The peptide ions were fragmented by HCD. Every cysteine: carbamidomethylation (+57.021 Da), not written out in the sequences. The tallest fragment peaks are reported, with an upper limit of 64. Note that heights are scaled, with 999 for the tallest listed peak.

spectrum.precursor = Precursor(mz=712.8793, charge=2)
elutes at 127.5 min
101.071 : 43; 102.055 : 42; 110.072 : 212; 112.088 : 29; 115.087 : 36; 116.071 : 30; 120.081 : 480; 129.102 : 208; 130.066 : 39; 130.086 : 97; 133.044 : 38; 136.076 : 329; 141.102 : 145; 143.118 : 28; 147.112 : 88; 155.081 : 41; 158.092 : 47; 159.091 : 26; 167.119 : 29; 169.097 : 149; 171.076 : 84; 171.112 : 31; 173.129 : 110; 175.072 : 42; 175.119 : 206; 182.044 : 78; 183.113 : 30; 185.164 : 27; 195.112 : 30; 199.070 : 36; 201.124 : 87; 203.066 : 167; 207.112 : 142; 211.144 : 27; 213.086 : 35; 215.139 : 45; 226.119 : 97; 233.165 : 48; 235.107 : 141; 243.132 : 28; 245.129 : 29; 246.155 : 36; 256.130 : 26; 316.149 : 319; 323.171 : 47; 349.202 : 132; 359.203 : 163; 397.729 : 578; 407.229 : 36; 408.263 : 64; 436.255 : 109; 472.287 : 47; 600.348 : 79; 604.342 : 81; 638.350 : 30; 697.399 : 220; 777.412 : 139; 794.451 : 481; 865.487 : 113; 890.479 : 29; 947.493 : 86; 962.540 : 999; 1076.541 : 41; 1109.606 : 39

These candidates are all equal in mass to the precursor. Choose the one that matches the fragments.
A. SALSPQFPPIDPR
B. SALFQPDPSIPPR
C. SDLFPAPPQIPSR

Choice C, SDLFPAPPQIPSR. Matching the b and y ions to the spectrum gives 1 for A, 1 for B and 13 for C.

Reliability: high, 99%
Peak identities: 175.119 -> y1, 359.203 -> y3, 472.287 -> y4, 600.348 -> y5, 697.399 -> y6, 349.202 -> y6^2, 794.451 -> y7, 397.729 -> y7^2, 865.487 -> y8, 962.540 -> y9, 1109.606 -> y10, 203.066 -> b2, 316.149 -> b3, 158.092 -> y1-NH3, 175.072 -> a2, 141.102 -> internal-PA-CO, 167.119 -> internal-PP-CO, 169.097 -> internal-PA, 195.112 -> internal-PP, 211.144 -> internal-IP, 226.119 -> internal-PQ, 245.129 -> internal-FP, 323.171 -> internal-PPQ, 436.255 -> internal-PPQI, 604.342 -> internal-PAPPQI, 101.071 -> immonium Q, 112.088 -> immonium R-NH3, 120.081 -> immonium F